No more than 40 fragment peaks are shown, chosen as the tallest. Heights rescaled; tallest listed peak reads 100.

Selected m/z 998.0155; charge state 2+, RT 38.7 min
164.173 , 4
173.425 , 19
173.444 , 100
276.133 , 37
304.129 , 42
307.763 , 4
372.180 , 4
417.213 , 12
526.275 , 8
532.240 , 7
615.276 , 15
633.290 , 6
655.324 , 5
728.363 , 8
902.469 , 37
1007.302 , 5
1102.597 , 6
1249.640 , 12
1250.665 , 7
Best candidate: [+26.0157]-NYLDTIFSLPWNKETK - toss-up
Precursor neutral mass: 1994.016 Da
Interpreted peaks:
- a2, 276.133
- b2, 304.129
- b3, 417.213
- int. PWNK, 526.275
- b4, 532.240
- b5-H2O, 615.276
- b5, 633.290
- int. PWNKE, 655.324
- b6-H2O, 728.363
- y7, 902.469
- y9, 1102.597
- y10, 1249.640

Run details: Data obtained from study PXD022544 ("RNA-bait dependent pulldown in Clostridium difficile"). The sample analysed here came from Clostridioides difficile 630. Recorded for this sample: strain: 630; material: cell lysate; extract: RNA-bait pull-down eluate (streptavidin beads). The enzyme used for digestion was trypsin. The instrument in this experiment was Orbitrap Fusion; ions were fragmented by HCD.